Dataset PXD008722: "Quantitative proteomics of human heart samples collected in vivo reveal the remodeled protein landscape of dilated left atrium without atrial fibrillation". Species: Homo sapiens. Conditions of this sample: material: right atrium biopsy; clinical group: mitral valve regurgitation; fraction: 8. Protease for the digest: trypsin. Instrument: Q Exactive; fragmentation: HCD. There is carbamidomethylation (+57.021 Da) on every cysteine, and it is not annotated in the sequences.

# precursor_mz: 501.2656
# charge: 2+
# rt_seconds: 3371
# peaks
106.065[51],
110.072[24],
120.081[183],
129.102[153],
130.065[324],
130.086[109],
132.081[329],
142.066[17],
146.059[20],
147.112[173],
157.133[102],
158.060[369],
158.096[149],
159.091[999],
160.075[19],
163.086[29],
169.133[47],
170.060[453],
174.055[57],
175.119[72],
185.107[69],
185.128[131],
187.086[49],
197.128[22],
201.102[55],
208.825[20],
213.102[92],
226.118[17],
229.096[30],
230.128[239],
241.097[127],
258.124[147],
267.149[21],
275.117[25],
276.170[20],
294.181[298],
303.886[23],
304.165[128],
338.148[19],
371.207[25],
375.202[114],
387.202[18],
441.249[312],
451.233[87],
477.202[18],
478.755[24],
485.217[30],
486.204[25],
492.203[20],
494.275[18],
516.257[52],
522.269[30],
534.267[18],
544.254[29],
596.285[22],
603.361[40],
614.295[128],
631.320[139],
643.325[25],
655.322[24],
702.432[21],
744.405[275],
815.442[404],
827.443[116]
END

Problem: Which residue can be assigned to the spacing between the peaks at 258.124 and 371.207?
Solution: Gap of 113.083 observed, consistent with residue mass 113.084 for leucine or isoleucine (L/I).

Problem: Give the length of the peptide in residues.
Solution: It has 7 residues.

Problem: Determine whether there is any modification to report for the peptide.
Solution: Yes, this peptide carries oxidation to kynurenine on W4.

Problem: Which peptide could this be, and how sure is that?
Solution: {"WALW(+3.99)FFK": 0.90}

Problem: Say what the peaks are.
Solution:
ion	m/z
y(1)	147.112
y(2)	294.181
y(3)	441.249
y(4)	631.320
y(5)	744.405
y(6)	815.442
b(2)	258.124
b(3)	371.207
y(1)-H2O	129.102
y(1)-NH3	130.086
y(2)-H2O	276.170
y(4)-NH3	614.295
a(2)	230.128
AL-CO internal	157.133
AL internal	185.128
LW(+3.99) internal	304.165
W(+3.99)F internal	338.148
ALW(+3.99) internal	375.202
LW(+3.99)F internal	451.233
W(+3.99)FF internal	485.217
ALW(+3.99)F internal	522.269
imm. F	120.081
imm. W	159.091

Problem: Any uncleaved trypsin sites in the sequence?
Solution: Zero.

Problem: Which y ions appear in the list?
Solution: y1, y2, y3, y4, y5 and y6.

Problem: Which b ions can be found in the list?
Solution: b2 and b3.